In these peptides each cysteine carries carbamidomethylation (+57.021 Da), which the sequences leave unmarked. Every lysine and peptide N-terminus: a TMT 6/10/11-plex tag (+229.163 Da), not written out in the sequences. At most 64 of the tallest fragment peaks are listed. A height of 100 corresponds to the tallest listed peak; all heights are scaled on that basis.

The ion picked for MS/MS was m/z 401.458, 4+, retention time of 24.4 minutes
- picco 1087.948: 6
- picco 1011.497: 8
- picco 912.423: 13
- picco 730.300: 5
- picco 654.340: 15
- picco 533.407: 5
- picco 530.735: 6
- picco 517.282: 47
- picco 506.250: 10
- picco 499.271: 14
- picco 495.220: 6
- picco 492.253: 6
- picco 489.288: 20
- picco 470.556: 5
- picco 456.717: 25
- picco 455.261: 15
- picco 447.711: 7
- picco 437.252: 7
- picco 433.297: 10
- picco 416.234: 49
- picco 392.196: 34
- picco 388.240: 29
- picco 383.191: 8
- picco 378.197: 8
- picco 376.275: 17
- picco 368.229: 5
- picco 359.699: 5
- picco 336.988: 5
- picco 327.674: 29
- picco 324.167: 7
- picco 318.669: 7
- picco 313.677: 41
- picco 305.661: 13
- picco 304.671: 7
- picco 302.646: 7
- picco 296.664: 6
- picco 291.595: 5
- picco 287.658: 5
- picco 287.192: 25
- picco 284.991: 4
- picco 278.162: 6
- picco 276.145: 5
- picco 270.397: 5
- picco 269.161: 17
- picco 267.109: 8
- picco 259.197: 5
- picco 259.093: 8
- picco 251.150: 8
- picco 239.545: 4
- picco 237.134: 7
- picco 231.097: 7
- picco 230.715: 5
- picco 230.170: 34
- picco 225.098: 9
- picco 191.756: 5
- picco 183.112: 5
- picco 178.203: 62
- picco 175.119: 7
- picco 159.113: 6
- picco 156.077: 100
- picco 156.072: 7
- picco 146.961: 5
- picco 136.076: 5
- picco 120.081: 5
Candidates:
1. GETHEEVHSVLH 99%
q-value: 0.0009; Protein: Heparin cofactor 2 (Serpind1, P49182); Specificity: one end was not made by the enzyme; Stretches of unproven order: none
Matched peaks:
- picco 1087.948: 6 <?>
- picco 1011.497: 8 <b7>
- picco 912.423: 13 <b6>
- picco 730.300: 5 <?>
- picco 654.340: 15 <b4>
- picco 533.407: 5 <?>
- picco 530.735: 6 <?>
- picco 517.282: 47 <b3>
- picco 506.250: 10 <b7^2+>
- picco 499.271: 14 <b3-18>
- picco 495.220: 6 <internal HEEV>
- picco 492.253: 6 <?>
- picco 489.288: 20 <a3>
- picco 470.556: 5 <?>
- picco 456.717: 25 <b6^2+>
- picco 455.261: 15 <y4>
- picco 447.711: 7 <b6-18^2+>
- picco 437.252: 7 <y4-18>
- picco 433.297: 10 <?>
- picco 416.234: 49 <b2>
- picco 392.196: 34 <b5^2+>
- picco 388.240: 29 <a2>
- picco 383.191: 8 <b5-18^2+>
- picco 378.197: 8 <?>
- picco 376.275: 17 <?>
- picco 368.229: 5 <y3>
- picco 359.699: 5 <?>
- picco 336.988: 5 <?>
- picco 327.674: 29 <b4^2+>
- picco 324.167: 7 <internal VHS>
- picco 318.669: 7 <b4-18^2+>
- picco 313.677: 41 <?>
- picco 305.661: 13 <?>
- picco 304.671: 7 <?>
- picco 302.646: 7 <?>
- picco 296.664: 6 <y5^2+>
- picco 291.595: 5 <?>
- picco 287.658: 5 <y5-18^2+>
- picco 287.192: 25 <b1>
- picco 284.991: 4 <?>
- picco 278.162: 6 <?>
- picco 276.145: 5 <?>
- picco 270.397: 5 <?>
- picco 269.161: 17 <y2>
- picco 267.109: 8 <internal HE>
- picco 259.197: 5 <a1>
- picco 259.093: 8 <internal EE>
- picco 251.150: 8 <y2-18>
- picco 239.545: 4 <?>
- picco 237.134: 7 <internal VH>
- picco 231.097: 7 <internal ET>
- picco 230.715: 5 <?>
- picco 230.170: 34 <cleaved tag>
- picco 225.098: 9 <internal HS>
- picco 191.756: 5 <?>
- picco 183.112: 5 <?>
- picco 178.203: 62 <?>
- picco 175.119: 7 <?>
- picco 159.113: 6 <?>
- picco 156.077: 100 <y1>
- picco 156.072: 7 <?>
- picco 146.961: 5 <?>
- picco 136.076: 5 <?>
- picco 120.081: 5 <?>

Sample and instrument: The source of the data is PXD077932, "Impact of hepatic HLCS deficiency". Sample source (organism): Mus musculus. Recorded for this sample: run type: fraction series; material: liver; genotype: Hlcs floxed; time: 24 h fasted; tmt mix: eGFP-injected control and iCre-injected Hlcs liver knockout; fraction: 3. Protein cleavage by trypsin. Tandem mass spectra were obtained on Orbitrap Fusion Lumos by means of HCD fragmentation.